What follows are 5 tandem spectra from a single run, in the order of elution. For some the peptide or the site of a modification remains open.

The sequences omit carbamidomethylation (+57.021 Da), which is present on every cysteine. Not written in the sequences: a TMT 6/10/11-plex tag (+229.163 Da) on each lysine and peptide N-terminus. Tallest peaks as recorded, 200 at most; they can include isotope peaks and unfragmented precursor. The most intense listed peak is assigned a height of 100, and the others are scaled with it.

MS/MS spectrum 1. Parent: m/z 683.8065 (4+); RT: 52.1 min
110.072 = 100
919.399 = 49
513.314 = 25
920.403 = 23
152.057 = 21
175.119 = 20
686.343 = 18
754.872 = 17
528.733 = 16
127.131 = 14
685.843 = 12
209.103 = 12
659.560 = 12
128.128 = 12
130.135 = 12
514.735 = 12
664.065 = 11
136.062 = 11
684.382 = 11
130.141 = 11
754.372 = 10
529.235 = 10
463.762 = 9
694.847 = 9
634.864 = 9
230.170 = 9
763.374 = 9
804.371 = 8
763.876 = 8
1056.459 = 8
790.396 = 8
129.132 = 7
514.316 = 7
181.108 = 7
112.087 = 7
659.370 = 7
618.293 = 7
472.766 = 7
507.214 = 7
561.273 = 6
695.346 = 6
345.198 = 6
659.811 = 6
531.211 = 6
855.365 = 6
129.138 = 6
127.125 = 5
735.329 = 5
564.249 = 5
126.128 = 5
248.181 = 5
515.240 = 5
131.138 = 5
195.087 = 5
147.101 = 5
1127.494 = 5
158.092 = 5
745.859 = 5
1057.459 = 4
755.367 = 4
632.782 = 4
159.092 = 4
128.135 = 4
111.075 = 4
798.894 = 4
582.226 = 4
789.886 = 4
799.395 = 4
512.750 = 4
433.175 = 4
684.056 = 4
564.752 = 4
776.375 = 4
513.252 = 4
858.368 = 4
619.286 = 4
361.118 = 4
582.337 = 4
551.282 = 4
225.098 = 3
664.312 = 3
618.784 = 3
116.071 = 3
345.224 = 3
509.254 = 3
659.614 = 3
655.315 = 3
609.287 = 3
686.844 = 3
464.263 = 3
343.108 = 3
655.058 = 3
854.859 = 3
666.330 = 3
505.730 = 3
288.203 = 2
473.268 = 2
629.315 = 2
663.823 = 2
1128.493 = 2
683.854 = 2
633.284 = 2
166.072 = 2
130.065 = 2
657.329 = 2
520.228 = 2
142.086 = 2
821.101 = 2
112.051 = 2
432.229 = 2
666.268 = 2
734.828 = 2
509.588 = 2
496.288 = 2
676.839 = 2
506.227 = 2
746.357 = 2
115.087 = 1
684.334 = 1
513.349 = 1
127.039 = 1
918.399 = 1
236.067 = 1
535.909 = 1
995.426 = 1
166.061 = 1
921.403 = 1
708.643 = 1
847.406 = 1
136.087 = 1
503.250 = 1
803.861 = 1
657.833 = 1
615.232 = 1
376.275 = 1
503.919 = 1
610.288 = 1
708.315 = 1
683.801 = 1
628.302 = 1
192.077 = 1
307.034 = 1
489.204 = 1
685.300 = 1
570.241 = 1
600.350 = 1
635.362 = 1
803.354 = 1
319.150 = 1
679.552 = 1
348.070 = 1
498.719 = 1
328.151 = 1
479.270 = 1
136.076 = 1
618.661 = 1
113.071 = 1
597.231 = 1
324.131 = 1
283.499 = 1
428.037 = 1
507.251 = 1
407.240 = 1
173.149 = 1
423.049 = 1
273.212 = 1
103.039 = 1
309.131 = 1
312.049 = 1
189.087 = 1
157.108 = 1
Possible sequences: {"DSEGWDHAHGGGTGDTSRS(ph)PAGLR": "85%", "DSEGWDHAHGGGTGDTS(ph)RSPAGLR": "5%", "DSEGWDHAHGGGTGDT(ph)SRSPAGLR": "5%"}
These differ only in where the modification sits.
Explained peaks under the best match: 175.119 (y1), 288.203 (y2), 345.224 (y3), 513.314 (y5), 512.750 (y9++), 734.828 (y15++), 803.354 (y16++), 535.909 (y16+++), 345.198 (b1), 432.229 (b2), 561.273 (b3), 618.293 (b4), 804.371 (b5), 919.399 (b6), 1056.459 (b7), 528.733 (b7++), 1127.494 (b8), 564.249 (b8++), 632.782 (b9++), 854.859 (b15++), 570.241 (b15+++), 157.108 (y1-H2O), 158.092 (y1-NH3), 496.288 (y5-NH3), 582.337 (y6-H3PO4), 463.762 (y9-H3PO4++), 657.329 (y14-H3PO4++), 685.843 (y15-H3PO4++), 754.372 (y16-H3PO4++), 789.886 (y17-H3PO4++), 776.375 (a5), 679.552 (precursor-NH3++++), 683.801 (precursor++++), 181.108 (int HA-CO), 189.087 (int TS), 195.087 (int HG), 209.103 (int HA), 309.131 (int HGGG), 324.131 (int DHA), 110.072 (imm H), 112.087 (imm R-NH3), 159.092 (imm W), 230.170 (cleaved tag), 126.128 (reporter ion), 127.125 (reporter ion), 127.131 (reporter ion), 128.128 (reporter ion), 128.135 (reporter ion), 129.132 (reporter ion), 129.138 (reporter ion), 130.135 (reporter ion), 130.141 (reporter ion), 131.138 (reporter ion), 111.075 (imm H M+1), 464.263 (y9-H3PO4++ M+1), 513.252 (y9++ M+1), 514.316 (y5 M+1), 529.235 (b7++ M+1), 564.752 (b8++ M+1), 633.284 (b9++ M+1), 657.833 (y14-H3PO4++ M+1), 684.056 (precursor++++ M+1), 686.343 (y15-H3PO4++ M+1), 686.844 (y15-H3PO4++ M+2), 754.872 (y16-H3PO4++ M+1), 755.367 (y16-H3PO4++ M+2), 803.861 (y16++ M+1), 855.365 (b15++ M+1), 920.403 (b6 M+1), 921.403 (b6 M+2), 1057.459 (b7 M+1), 1128.493 (b8 M+1)

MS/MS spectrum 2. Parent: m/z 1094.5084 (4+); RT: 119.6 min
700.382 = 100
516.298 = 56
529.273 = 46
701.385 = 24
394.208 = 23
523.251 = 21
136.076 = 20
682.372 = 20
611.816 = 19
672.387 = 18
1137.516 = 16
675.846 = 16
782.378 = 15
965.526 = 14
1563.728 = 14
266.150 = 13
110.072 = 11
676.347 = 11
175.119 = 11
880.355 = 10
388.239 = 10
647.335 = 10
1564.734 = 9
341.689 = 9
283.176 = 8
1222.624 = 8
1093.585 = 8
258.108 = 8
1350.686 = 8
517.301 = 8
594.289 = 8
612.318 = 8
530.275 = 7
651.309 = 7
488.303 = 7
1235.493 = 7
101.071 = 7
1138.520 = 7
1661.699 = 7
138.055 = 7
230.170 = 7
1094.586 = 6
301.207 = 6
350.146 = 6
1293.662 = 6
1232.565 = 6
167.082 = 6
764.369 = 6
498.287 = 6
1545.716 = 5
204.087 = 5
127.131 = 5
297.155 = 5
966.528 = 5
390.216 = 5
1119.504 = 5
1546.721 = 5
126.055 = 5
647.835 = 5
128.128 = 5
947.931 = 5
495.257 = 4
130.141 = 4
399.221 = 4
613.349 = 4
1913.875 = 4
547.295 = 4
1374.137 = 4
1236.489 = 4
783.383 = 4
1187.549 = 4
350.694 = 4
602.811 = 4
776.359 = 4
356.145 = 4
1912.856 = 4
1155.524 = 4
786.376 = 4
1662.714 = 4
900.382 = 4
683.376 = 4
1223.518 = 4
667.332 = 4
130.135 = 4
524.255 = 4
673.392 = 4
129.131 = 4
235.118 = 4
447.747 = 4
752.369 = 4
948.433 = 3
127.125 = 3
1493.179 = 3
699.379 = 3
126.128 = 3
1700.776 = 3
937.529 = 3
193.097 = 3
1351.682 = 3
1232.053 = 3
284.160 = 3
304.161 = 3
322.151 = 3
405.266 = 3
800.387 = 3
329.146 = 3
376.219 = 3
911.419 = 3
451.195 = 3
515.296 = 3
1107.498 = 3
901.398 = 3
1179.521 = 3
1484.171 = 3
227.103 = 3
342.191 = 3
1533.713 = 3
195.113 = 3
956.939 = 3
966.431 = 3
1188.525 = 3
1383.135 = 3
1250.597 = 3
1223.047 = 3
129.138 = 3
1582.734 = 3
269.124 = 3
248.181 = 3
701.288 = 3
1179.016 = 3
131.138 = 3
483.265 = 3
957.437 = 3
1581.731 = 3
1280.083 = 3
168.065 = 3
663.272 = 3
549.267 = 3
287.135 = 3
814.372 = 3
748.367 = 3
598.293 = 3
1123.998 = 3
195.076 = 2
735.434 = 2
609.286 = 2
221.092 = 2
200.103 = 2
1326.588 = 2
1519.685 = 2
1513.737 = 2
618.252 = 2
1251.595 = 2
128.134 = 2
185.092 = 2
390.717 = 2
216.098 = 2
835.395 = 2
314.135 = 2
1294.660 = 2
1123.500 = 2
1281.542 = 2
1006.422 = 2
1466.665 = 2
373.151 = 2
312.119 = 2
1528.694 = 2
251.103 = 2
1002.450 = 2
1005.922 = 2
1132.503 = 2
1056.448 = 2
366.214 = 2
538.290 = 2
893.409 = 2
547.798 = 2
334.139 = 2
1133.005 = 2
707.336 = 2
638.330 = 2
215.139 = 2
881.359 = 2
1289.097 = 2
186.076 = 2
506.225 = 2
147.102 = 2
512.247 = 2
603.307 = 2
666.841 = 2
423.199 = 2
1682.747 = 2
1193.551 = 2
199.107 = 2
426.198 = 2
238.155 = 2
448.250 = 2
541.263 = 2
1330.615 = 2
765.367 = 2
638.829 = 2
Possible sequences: {"ASQPSPPAQEAGYSTLAQSYTPDHPSELPEEPSS(ph)PQER": "80%", "ASQPSPPAQEAGYSTLAQSYTPDHPSELPEEPS(ph)SPQER": "15%"}
These differ only in where the modification sits.
Explained peaks under the best match: 175.119 (y1), 304.161 (y2), 529.273 (y4), 880.355 (y7), 1235.493 (y10), 618.252 (y10++), 1661.699 (y14), 1005.922 (y17++), 1056.448 (y18++), 301.207 (b1), 388.239 (b2), 516.298 (b3), 613.349 (b4), 700.382 (b5), 965.526 (b8), 1222.624 (b10), 1293.662 (b11), 1350.686 (b12), 1513.737 (b13), 287.135 (y2-NH3), 512.247 (y4-NH3), 598.293 (y5-H3PO4), 782.378 (y7-H3PO4), 911.419 (y8-H3PO4), 1250.597 (y11-H3PO4), 1466.665 (y13-H3PO4), 1563.728 (y14-H3PO4), 1700.776 (y15-H3PO4), 1912.856 (y17-H3PO4), 956.939 (y17-H3PO4++), 1132.503 (y20-H3PO4++), 1232.053 (y22-H3PO4++), 498.287 (b3-H2O), 682.372 (b5-H2O), 488.303 (a3), 672.387 (a5), 937.529 (a8), 167.082 (int PS-H2O), 185.092 (int PS), 193.097 (int GY-CO), 195.113 (int PP), 199.107 (int TP), 200.103 (int AQ), 215.139 (int TL), 216.098 (int SQ), 221.092 (int GY), 227.103 (int PE), 235.118 (int HP), 251.103 (int YS), 258.108 (int QE), 266.150 (int PPA), 297.155 (int PAQ), 314.135 (int TPD), 322.151 (int HPS), 329.146 (int AQE), 350.146 (int PDH), 356.145 (int PEE), 394.208 (int PPAQ), 426.198 (int PAQE), 451.195 (int TPDH), 523.251 (int PPAQE), 594.289 (int PPAQEA), 663.272 (int PDHPSE), 101.071 (imm Q), 110.072 (imm H), 136.076 (imm Y), 230.170 (cleaved tag), 126.128 (reporter ion), 127.125 (reporter ion), 127.131 (reporter ion), 128.128 (reporter ion), 128.134 (reporter ion), 129.131 (reporter ion), 129.138 (reporter ion), 130.135 (reporter ion), 130.141 (reporter ion), 131.138 (reporter ion), 517.301 (b3 M+1), 524.255 (int PPAQE M+1), 530.275 (y4 M+1), 673.392 (a5 M+1), 683.376 (b5-H2O M+1), 701.385 (b5 M+1), 783.383 (y7-H3PO4 M+1), 881.359 (y7 M+1), 957.437 (y17-H3PO4++ M+1), 966.528 (b8 M+1), 1006.422 (y17++ M+1), 1133.005 (y20-H3PO4++ M+1), 1232.565 (y22-H3PO4++ M+1), 1236.489 (y10 M+1), 1251.595 (y11-H3PO4 M+1), 1294.660 (b11 M+1), 1351.682 (b12 M+1), 1564.734 (y14-H3PO4 M+1), 1662.714 (y14 M+1), 1913.875 (y17-H3PO4 M+1)

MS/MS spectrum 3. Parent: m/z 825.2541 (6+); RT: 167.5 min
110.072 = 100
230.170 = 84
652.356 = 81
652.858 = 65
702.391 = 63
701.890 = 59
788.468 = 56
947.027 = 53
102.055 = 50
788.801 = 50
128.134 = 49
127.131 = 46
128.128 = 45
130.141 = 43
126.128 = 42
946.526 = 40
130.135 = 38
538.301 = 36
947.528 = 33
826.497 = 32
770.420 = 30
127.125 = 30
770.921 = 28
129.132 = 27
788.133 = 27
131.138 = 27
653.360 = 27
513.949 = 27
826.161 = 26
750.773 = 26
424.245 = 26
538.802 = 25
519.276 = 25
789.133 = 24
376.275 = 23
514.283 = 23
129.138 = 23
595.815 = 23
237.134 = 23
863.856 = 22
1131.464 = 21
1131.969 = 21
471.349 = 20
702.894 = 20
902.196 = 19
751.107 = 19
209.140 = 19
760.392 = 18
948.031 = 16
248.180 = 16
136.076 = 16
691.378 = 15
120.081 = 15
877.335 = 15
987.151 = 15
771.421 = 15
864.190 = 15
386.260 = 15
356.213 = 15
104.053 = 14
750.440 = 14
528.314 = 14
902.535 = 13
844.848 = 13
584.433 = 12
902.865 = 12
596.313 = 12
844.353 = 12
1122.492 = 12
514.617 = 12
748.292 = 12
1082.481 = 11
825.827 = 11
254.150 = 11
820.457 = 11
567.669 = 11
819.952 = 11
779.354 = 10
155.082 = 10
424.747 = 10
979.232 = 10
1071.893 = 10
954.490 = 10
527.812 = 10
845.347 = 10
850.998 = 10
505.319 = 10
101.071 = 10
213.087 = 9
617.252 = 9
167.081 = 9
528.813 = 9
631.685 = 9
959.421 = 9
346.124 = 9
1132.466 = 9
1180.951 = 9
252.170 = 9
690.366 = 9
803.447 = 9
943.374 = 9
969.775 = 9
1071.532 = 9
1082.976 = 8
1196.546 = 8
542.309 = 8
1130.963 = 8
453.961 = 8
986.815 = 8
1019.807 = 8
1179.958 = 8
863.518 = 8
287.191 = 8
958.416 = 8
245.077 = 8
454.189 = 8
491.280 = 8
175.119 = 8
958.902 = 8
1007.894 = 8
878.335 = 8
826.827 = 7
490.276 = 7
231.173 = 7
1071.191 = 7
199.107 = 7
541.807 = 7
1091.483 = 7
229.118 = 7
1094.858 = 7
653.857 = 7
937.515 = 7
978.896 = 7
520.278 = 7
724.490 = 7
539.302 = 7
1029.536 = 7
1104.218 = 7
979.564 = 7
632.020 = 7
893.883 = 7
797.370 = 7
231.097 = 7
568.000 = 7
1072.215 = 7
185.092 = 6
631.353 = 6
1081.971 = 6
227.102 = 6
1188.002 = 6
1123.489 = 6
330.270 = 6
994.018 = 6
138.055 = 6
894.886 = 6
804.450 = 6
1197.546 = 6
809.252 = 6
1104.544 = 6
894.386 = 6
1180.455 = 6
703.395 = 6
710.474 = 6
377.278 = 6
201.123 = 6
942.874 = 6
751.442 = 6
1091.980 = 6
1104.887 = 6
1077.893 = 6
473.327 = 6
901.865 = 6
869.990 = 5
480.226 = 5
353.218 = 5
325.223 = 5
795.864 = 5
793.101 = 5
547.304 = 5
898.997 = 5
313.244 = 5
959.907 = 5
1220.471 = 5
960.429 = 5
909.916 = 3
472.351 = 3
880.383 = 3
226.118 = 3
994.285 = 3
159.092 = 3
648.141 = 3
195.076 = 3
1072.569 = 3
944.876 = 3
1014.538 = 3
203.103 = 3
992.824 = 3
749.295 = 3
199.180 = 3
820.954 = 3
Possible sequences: {"GS(ph)YMEVEDNRS(ph)QVETEDLILKPGVVHVIDIDRGEEK": "98%"}
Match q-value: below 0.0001
Explained peaks: 376.275 (y1), 505.319 (y2), 691.378 (y4), 424.245 (y5++), 538.301 (y7++), 595.815 (y8++), 652.356 (y9++), 701.890 (y10++), 770.420 (y11++), 513.949 (y11+++), 819.952 (y12++), 946.526 (y15++), 631.353 (y15+++), 750.440 (y16+++), 788.133 (y17+++), 863.518 (y19+++), 901.865 (y20+++), 944.876 (y21+++), 287.191 (b1), 454.189 (b2), 617.252 (b3), 748.292 (b4), 877.335 (b5), 1220.471 (b8), 942.874 (b13++), 1179.958 (b17++), 937.515 (y15-H2O++), 356.213 (b2-H3PO4), 519.276 (b3-H3PO4), 779.354 (b5-H3PO4), 1122.492 (b8-H3PO4), 844.353 (b12-H3PO4++), 893.883 (b13-H3PO4++), 958.416 (b14-H3PO4++), 1130.963 (b17-H3PO4++), 155.082 (int PG), 201.123 (int EV-CO), 203.103 (int ET-CO), 209.140 (int VH-CO), 213.087 (int ET-H2O), 229.118 (int EV), 231.097 (int ET), 237.134 (int VH), 245.077 (int ED), 254.150 (int PGV), 346.124 (int TED), 353.218 (int PGVV), 471.349 (int LK), 490.276 (int PGVVH), 584.433 (int ILK), 101.071 (imm Q), 102.055 (imm E), 104.053 (imm M), 110.072 (imm H), 136.076 (imm Y), 230.170 (cleaved tag), 126.128 (reporter ion), 127.125 (reporter ion), 127.131 (reporter ion), 128.128 (reporter ion), 128.134 (reporter ion), 129.132 (reporter ion), 129.138 (reporter ion), 130.135 (reporter ion), 130.141 (reporter ion), 131.138 (reporter ion), 231.173 (cleaved tag M+1), 377.278 (y1 M+1), 424.747 (y5++ M+1), 472.351 (int LK M+1), 514.283 (y11+++ M+1), 514.617 (y11+++ M+2), 520.278 (b3-H3PO4 M+1), 538.802 (y7++ M+1), 539.302 (y7++ M+2), 596.313 (y8++ M+1), 631.685 (y15+++ M+1), 632.020 (y15+++ M+2), 652.858 (y9++ M+1), 653.360 (y9++ M+2), 653.857 (y9++ M+3), 702.391 (y10++ M+1), 702.894 (y10++ M+2), 703.395 (y10++ M+3), 749.295 (b4 M+1), 750.773 (y16+++ M+1), 751.107 (y16+++ M+2), 751.442 (y16+++ M+3), 770.921 (y11++ M+1), 771.421 (y11++ M+2), 788.468 (y17+++ M+1), 788.801 (y17+++ M+2), 789.133 (y17+++ M+3), 820.457 (y12++ M+1), 820.954 (y12++ M+2), 844.848 (b12-H3PO4++ M+1), 845.347 (b12-H3PO4++ M+2), 863.856 (y19+++ M+1), 864.190 (y19+++ M+2), 878.335 (b5 M+1), 894.386 (b13-H3PO4++ M+1), 894.886 (b13-H3PO4++ M+2), 943.374 (b13++ M+1), 947.027 (y15++ M+1), 947.528 (y15++ M+2), 948.031 (y15++ M+3), 1123.489 (b8-H3PO4 M+1), 1131.464 (b17-H3PO4++ M+1), 1131.969 (b17-H3PO4++ M+2), 1132.466 (b17-H3PO4++ M+3), 1180.455 (b17++ M+1), 1180.951 (b17++ M+2)

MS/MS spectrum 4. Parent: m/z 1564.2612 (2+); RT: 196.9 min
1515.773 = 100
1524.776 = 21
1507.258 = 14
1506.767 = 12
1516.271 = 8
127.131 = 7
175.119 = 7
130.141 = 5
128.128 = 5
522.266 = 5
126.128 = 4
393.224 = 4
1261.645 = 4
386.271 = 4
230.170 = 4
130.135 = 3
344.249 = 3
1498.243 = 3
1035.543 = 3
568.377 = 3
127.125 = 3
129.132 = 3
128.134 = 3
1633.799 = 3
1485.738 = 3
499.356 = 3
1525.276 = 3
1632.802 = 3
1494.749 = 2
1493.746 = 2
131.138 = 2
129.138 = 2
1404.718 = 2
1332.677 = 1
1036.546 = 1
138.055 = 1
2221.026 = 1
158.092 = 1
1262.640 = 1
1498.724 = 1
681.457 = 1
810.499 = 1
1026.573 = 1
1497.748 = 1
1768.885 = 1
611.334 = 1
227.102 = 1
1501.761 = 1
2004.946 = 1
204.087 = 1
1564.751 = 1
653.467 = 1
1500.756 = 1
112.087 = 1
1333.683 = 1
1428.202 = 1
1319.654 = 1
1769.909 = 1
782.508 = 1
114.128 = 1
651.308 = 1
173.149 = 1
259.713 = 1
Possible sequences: {"RLS(ph)LESEGANEGATAAPELSALEEAFR": "98%"}
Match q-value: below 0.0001
Explained peaks: 175.119 (y1), 393.224 (y3), 522.266 (y4), 651.308 (y5), 1035.543 (y9), 1261.645 (y11), 1332.677 (y12), 386.271 (b1), 499.356 (b2), 158.092 (y1-NH3), 568.377 (b3-H3PO4), 681.457 (b4-H3PO4), 810.499 (b5-H3PO4), 1026.573 (b7-H3PO4), 1768.885 (b16-H3PO4), 1428.202 (b26-H3PO4++), 112.087 (imm R-NH3), 230.170 (cleaved tag), 126.128 (reporter ion), 127.125 (reporter ion), 127.131 (reporter ion), 128.128 (reporter ion), 128.134 (reporter ion), 129.132 (reporter ion), 129.138 (reporter ion), 130.135 (reporter ion), 130.141 (reporter ion), 131.138 (reporter ion), 1036.546 (y9 M+1), 1262.640 (y11 M+1), 1333.683 (y12 M+1)

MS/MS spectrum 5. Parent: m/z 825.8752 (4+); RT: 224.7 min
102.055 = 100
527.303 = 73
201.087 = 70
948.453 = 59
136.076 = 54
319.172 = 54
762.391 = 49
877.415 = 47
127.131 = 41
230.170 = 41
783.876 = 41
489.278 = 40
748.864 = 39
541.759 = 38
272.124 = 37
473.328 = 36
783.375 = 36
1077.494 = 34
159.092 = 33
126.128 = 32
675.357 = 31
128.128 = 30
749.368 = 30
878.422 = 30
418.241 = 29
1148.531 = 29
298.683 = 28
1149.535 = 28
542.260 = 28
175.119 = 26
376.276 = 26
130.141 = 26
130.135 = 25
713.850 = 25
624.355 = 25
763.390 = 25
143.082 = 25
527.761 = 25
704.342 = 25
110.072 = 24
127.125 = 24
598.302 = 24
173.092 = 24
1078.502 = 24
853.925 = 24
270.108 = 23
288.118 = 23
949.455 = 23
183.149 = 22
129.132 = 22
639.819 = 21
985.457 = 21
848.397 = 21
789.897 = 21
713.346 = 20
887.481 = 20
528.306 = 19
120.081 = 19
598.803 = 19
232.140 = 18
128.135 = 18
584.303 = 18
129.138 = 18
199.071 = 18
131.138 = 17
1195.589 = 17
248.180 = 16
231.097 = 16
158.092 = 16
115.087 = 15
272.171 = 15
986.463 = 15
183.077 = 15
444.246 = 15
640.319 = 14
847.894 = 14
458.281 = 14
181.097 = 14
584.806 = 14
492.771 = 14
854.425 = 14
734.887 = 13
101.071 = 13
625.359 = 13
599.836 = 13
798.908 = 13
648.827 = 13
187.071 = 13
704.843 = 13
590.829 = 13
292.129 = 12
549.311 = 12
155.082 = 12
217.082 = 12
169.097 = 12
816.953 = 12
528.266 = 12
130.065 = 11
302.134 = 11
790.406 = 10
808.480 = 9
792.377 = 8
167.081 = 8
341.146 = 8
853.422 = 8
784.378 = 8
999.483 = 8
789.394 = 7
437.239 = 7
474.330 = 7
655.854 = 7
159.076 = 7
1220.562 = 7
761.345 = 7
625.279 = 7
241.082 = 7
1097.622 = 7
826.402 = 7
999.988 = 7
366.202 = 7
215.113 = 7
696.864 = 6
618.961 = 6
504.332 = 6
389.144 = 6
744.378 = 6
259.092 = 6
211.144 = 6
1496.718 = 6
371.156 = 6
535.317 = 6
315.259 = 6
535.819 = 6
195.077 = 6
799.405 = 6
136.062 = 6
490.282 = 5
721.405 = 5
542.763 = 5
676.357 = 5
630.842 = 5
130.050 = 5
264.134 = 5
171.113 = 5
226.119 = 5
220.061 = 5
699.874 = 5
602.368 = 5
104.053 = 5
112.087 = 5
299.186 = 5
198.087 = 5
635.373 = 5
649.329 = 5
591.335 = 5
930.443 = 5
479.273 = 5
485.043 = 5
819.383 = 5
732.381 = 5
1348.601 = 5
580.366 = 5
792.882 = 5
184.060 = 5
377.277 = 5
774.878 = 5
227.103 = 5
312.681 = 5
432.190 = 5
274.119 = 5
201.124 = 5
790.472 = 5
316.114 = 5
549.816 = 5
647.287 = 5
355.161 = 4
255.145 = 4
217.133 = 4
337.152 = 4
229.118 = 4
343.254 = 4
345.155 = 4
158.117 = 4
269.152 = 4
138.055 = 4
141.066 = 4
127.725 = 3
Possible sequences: {"LDS(ph)PPPS(ph)PITEASEAAEAAEADSWAVSGR": "99%"}
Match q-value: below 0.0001
Explained peaks: 175.119 (y1), 232.140 (y2), 319.172 (y3), 418.241 (y4), 489.278 (y5), 675.357 (y6), 762.391 (y7), 877.415 (y8), 948.453 (y9), 1077.494 (y10), 1148.531 (y11), 1348.601 (y13), 343.254 (b1), 458.281 (b2), 625.279 (b3), 819.383 (b5), 158.092 (y1-NH3), 215.113 (y2-NH3), 744.378 (y7-H2O), 930.443 (y9-H2O), 527.303 (b3-H3PO4), 624.355 (b4-H3PO4), 721.405 (b5-H3PO4), 985.457 (b7-H3PO4), 1195.589 (b9-H3PO4), 1496.718 (b12-H3PO4), 315.259 (a1), 270.108 (int EAS-H2O), 272.124 (int EAA), 288.118 (int EAS), 302.134 (int TEA), 316.114 (int EAD), 345.155 (int SWA), 389.144 (int DSW), 102.055 (imm E), 112.087 (imm R-NH3), 159.092 (imm W), 230.170 (cleaved tag), 126.128 (reporter ion), 127.125 (reporter ion), 127.131 (reporter ion), 128.128 (reporter ion), 128.135 (reporter ion), 129.132 (reporter ion), 129.138 (reporter ion), 130.135 (reporter ion), 130.141 (reporter ion), 131.138 (reporter ion), 490.282 (y5 M+1), 528.306 (b3-H3PO4 M+1), 625.359 (b4-H3PO4 M+1), 676.357 (y6 M+1), 763.390 (y7 M+1), 878.422 (y8 M+1), 949.455 (y9 M+1), 986.463 (b7-H3PO4 M+1), 1078.502 (y10 M+1), 1149.535 (y11 M+1)

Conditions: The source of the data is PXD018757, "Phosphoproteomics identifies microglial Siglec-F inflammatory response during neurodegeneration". Derived from Mus musculus. The sample: method: TMT labelled, phosphopeptide enrichment, LC-MS/MS. Enzyme: trypsin. Fragment ions were generated by HCD.